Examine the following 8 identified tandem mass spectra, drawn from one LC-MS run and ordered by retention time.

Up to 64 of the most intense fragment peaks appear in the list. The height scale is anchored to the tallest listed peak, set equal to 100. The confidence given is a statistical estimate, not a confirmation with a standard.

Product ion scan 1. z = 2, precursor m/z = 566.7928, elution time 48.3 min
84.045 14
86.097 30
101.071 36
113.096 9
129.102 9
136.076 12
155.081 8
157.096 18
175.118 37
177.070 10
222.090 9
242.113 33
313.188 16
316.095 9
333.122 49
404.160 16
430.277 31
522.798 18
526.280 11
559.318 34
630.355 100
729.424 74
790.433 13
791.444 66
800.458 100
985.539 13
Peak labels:
ion	m/z
y1 +R	175.118
y4 +AAL	430.277
y5 +E	559.318
y6 +A	630.355
y7 +V	729.424
y8 +A	800.458
y10 +GQ	985.539
b3 +M[Oxidation]GQ	333.122
b4 +A	404.160
b3-NH3	316.095
a2	177.070
immonium E-H2O	84.045
immonium L/I	86.097
immonium Q	101.071
Top candidate: M[Oxidation]GQAVAEAALR
P(correct): 99%
Matched intensity: 71%
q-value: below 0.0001
Protein match: 4-hydroxy-tetrahydrodipicolinate reductase (CHLRE_14g627850v5, A0A2K3CYH1)
Residues: 44-54

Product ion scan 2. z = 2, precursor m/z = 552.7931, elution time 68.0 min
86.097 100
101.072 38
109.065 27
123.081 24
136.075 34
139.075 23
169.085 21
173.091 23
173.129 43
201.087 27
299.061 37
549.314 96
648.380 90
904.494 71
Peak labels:
ion	m/z
y5	549.314
y6 +V	648.380
y9 +GAQ	904.494
b2 +AE	201.087
a2	173.091
immonium L/I	86.097
immonium Q	101.072
Top candidate: AEGAQVGIGFR
P(correct): 90%
Matched intensity: 68%
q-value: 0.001
Protein match: BTB domain-containing protein (CHLRE_02g101150v5, A0A2K3E2C5)
Residues: 29-39

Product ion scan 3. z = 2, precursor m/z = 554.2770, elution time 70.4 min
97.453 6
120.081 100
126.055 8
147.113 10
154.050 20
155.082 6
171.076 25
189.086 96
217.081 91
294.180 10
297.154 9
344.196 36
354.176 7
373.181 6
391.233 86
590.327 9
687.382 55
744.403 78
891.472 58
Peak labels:
ion	m/z
y1 +K	147.113
y2 +F	294.180
y3 +P	391.233
y5 +AQ	590.327
y6 +P	687.382
y6++	344.196
y7 +G	744.403
y8 +F	891.472
b2 +SE	217.081
a2	189.086
GP internal	155.082
PAQ internal	297.154
GPAQ internal	354.176
immonium F	120.081
Top candidate: SEFGPAQPFK
P(correct): 99%
Matched intensity: 91%
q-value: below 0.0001
Protein match: Adenosylhomocysteinase (CHLRE_03g204250v5, A8IXE0)
Residues: 43-52

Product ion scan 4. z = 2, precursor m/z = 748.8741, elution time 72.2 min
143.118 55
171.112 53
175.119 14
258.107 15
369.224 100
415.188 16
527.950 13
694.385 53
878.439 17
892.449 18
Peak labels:
ion	m/z
y1 +R	175.119
y3 +PP	369.224
y6 +PEV	694.385
b2 +AV	171.112
y8-CH4SO	892.449
a2	143.118
ADA internal	258.107
Top candidate: AVADALDM[Oxidation]PEVPPR
P(correct): 90%
Matched intensity: 87%
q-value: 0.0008
Protein match: peptidylprolyl isomerase (CHLRE_01g001750v5, A8JD56)
Residues: 393-406

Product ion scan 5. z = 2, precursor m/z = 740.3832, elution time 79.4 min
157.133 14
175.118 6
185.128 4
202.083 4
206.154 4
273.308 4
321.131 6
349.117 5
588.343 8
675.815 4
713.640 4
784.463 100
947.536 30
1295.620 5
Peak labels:
ion	m/z
y1 +R	175.118
y6	588.343
y8 +PV	784.463
b2 +AL	185.128
a2	157.133
SGG internal	202.083
SGGM[Oxidation] internal	349.117
Top candidate: ALSGGM[Oxidation]YPVSAALAR
P(correct): 90%
Matched intensity: 72%
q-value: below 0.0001
Protein match: Ornithine aminotransferase (CHLRE_11g474800v5, A8JFR4)
Residues: 298-312

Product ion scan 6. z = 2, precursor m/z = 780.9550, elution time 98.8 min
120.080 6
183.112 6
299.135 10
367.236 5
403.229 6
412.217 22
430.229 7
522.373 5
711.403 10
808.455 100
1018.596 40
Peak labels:
ion	m/z
y6	711.403
y7 +P	808.455
y9 +PL	1018.596
b5	430.229
b2-H2O	183.112
b5-H2O	412.217
Top candidate: LSASALPLPPPEQLK
P(correct): 90%
Matched intensity: 85%
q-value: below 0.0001

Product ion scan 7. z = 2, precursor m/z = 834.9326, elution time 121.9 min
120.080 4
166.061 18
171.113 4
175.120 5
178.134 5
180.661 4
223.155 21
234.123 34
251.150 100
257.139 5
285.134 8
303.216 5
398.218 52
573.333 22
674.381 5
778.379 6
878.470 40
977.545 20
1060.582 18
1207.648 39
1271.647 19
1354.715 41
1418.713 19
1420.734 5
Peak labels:
ion	m/z
y1 +R	175.120
y5	573.333
y6 +T	674.381
y8 +GF	878.470
y9 +V	977.545
y11 +FM[Oxidation]	1271.647
y12 +F	1418.713
y13++ +H	778.379
b2 +LH	251.150
b3 +F	398.218
y10-CH4SO	1060.582
y11-CH4SO	1207.648
y12-CH4SO	1354.715
a2	223.155
HF-CO internal	257.139
HF internal	285.134
immonium F	120.080
Top candidate: LHFFM[Oxidation]VGFTPLTSR
P(correct): 99%
Matched intensity: 85%
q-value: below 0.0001
Protein match: Tubulin beta-1/beta-2 chain (TUBB1, P04690)
Residues: 263-276

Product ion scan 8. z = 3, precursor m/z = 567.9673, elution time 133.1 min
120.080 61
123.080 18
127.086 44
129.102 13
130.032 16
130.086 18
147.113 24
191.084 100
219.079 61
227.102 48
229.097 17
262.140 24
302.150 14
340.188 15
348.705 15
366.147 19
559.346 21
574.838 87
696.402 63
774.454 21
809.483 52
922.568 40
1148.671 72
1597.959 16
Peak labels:
ion	m/z
y1 +K	147.113
y2 +D	262.140
y5 +ALL	559.346
y6 +H	696.402
y6++	348.705
y7 +L	809.483
y8 +I	922.568
y10 +PE	1148.671
y10++	574.838
b2 +M[Oxidation]A	219.079
b3 +F	366.147
y1-H2O	129.102
y1-NH3	130.086
y6-NH3++	340.188
b3-CH4SO	302.150
a2	191.084
PE internal	227.102
immonium F	120.080
Top candidate: M[Oxidation]AFSTPEILHALLDK
P(correct): 99%
Matched intensity: 85%
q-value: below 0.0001
Protein match: Uroporphyrinogen decarboxylase (CHLRE_11g467700v5, A8JC21)
Residues: 209-223

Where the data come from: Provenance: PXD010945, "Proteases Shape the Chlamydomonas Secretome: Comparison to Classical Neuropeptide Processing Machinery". The analysed material came from Chlamydomonas reinhardtii. Conditions of this sample: material: soluble secretome of mating gametes; extract: SDS-PAGE gel slice, tryptic digest. Proteins were proteolysed with trypsin. The measurements were made on Orbitrap Fusion.